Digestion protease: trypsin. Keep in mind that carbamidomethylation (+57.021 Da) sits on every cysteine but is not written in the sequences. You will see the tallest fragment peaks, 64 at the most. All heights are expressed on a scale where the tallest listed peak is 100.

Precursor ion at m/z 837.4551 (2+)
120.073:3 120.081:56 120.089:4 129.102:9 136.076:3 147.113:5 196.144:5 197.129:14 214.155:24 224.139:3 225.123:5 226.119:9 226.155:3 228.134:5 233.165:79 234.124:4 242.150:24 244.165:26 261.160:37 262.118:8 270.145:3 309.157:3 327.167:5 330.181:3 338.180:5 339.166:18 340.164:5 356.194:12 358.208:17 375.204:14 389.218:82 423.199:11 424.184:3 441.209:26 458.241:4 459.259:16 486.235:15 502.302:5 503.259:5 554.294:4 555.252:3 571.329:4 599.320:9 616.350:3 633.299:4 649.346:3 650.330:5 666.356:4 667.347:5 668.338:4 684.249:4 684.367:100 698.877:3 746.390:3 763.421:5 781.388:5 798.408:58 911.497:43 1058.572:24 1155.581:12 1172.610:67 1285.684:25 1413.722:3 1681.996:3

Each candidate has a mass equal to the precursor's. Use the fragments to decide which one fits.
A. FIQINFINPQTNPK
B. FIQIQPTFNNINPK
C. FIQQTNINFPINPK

The peptide is FIQINFINPQTNPK (A). Matched fragment ions of the b and y series: 15 for A, 9 for B and 7 for C.

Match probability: 99%
Annotation: immonium F 120.081 | y_1-H2O 129.102 | y_1 147.113 | internal IQ-CO 214.155 | internal PQ 226.119 | y_2-H2O 226.155 | internal IN 228.134 | a_2 233.165 | internal NF-CO 234.124 | internal IQ 242.150 | y_2 244.165 | b_2 261.160 | internal NF 262.118 | internal PQT-H2O 309.157 | internal PQT 327.167 | internal NPQ 340.164 | internal QIN 356.194 | y_3 358.208 | internal INF 375.204 | b_3 389.218 | internal NPQT 441.209 | y_4 459.259 | b_4 502.302 | internal QINF 503.259 | b_5-NH3 599.320 | b_5 616.350 | y_6-H2O 666.356 | y_6-NH3 667.347 | y_6 684.367 | y_12-NH3++ 698.877 | b_6-NH3 746.390 | b_6 763.421 | y_7-NH3 781.388 | y_7 798.408 | y_8 911.497 | y_9 1058.572 | y_10-NH3 1155.581 | y_10 1172.610 | y_11 1285.684